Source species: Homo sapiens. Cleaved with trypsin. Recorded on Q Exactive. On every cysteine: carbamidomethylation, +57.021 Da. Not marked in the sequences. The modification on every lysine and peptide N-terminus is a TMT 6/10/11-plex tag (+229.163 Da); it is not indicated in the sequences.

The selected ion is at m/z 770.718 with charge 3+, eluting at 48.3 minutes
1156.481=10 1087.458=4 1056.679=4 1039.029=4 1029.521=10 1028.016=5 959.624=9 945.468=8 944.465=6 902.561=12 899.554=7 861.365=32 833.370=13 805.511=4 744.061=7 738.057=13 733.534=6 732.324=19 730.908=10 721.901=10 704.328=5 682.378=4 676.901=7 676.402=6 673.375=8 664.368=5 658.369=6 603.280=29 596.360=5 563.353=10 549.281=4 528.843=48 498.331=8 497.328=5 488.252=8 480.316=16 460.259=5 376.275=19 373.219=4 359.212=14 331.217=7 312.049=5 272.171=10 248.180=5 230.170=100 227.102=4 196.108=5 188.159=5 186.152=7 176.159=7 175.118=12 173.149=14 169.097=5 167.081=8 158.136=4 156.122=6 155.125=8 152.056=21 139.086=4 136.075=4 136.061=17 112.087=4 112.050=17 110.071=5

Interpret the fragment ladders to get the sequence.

The precursor at m/z 770.718, charge 3+, has a neutral mass of 2309.132 Da.

y series, read from the C-terminus, beginning at water plus a proton (19.018):
y1 376.275: +357.257 = K(+229.16)
y2 733.534: +357.259 = K(+229.16)
y4 959.624: +226.090 = possibly E + P (order not shown)
y5 1056.679: +97.055 = P
Gap from the last y ion to MH+: 1253.46 = a stretch of undetermined residues

Start at 1.007 (a proton) and follow the b series from the N-terminus:
b1 359.212: +358.205 = E with the terminal +229.16
b2 488.252: +129.040 = E
b3 603.280: +115.028 = D
b4 732.324: +129.044 = E
b5 861.365: +129.041 = E
b7 1087.458: +226.093 = possibly E + P (order not shown)

Between the cleavages of b 1087.458 and y 1056.679, by the precursor mass: 167.01 = S(+79.97)

Combined: EEDEE[gap 226.093]S(ph)P[gap 226.090]KK. These steps give only the mass of each gap.

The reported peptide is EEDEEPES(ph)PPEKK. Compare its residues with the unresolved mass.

226.093: PE, 226.095 by calculation
226.090: PE, 226.095 by calculation
The peptide's calculated mass is 2309.128 Da.

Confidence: very high
Explained peaks:
  230.170 tag ion
  528.843 y5(2+)
  861.365 b5
  603.280 b3
  376.275 y1
  732.324 b4
  480.316 y4(2+)
  359.212 b1
  833.370 a5
  738.057 precursor-H3PO4(3+)
  1156.481 b8-H3PO4
  563.353 y6-H3PO4(2+)
  959.624 y4
  488.252 b2
  676.901 y8-H3PO4(2+) M+1
  331.217 a1
  733.534 y2
  676.402 y8-H3PO4(2+)
  704.328 a4
  460.259 a2
  1087.458 b7
  1056.679 y5